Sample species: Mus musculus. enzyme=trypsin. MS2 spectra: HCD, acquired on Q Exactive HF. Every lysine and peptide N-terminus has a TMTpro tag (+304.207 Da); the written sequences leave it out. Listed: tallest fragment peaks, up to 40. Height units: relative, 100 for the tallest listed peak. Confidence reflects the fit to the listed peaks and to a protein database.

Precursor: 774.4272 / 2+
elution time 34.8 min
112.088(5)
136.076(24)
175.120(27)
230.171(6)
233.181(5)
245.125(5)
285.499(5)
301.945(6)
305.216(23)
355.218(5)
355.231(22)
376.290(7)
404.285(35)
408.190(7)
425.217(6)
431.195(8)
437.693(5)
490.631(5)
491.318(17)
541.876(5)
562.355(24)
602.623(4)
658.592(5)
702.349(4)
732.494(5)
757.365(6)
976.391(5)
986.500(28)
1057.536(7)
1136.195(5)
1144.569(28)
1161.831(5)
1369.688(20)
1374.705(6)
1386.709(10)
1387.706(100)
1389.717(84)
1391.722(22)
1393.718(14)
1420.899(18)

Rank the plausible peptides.
VSAPTYSIYSR
Confidence: secure, 99%

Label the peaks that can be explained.
- b1+, 404.285
- y10+, 1144.569
- y8+, 986.500
- y1+, 175.120
- b3+, 562.355
- immonium Y, 136.076
- cleaved tag, 305.216
- b2+, 491.318
- a1+, 376.290
- y9+, 1057.536
- y3-NH3+, 408.190
- y3+, 425.217
- immonium R-NH3, 112.088
- y2-NH3+, 245.125

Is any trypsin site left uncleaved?
Count: 0.

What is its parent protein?
Ciliary microtubule associated protein 1B (Cimap1b, Q5M8M2), residues 158 to 168.

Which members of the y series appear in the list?
y1, y3, y8, y9 and y10.

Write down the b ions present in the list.
b1, b2 and b3.